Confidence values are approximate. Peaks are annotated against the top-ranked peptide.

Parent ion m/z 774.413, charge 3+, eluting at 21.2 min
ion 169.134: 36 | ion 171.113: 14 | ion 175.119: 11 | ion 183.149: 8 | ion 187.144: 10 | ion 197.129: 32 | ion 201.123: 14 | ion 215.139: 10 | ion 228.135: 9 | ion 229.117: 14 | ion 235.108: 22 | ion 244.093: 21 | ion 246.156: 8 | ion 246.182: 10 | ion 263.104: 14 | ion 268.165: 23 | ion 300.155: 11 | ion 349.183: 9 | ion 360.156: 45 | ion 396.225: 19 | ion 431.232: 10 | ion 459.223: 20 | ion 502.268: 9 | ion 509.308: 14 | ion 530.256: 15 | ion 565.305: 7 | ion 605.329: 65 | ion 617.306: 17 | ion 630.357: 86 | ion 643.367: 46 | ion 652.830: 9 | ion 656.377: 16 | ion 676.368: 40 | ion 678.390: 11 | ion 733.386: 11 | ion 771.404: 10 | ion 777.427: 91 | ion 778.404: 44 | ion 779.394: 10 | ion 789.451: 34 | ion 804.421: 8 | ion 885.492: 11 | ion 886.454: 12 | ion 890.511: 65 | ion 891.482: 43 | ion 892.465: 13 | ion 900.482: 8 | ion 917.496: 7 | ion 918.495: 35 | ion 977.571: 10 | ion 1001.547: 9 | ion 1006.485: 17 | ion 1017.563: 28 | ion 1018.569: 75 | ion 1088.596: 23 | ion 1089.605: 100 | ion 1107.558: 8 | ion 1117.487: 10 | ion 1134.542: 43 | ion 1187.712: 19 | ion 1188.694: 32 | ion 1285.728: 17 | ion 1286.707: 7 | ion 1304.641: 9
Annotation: y2 = 246.182 | y5 = 605.329 | y6 = 676.368 | y7 = 789.451 | y8 = 918.495 | y9 = 1017.563 | y10 = 1088.596 | b9 = 1006.485 | b10 = 1134.542 | b12 = 1304.641 | y8-H2O = 900.482 | a2 = 183.149 | int(DAI) = 300.155 | int(PFD) = 360.156 | int(PFDV) = 459.223
Matches: {"IPFSFDAIDQVAVELAPFDVK": "90%"}
Mods: none | Elemental formula: C110H165N23O32 | Bond coverage: 9 of 20 | Residues whose order the peaks leave open: I1-D9, P17-D19, V20-K21

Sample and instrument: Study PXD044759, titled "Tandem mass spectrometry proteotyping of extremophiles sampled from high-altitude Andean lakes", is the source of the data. Sample conditions: organism: unclassified Chromatiaceae bacterium; strain: isolate SS13; material: cells. enzyme=trypsin. Run on Q Exactive HF.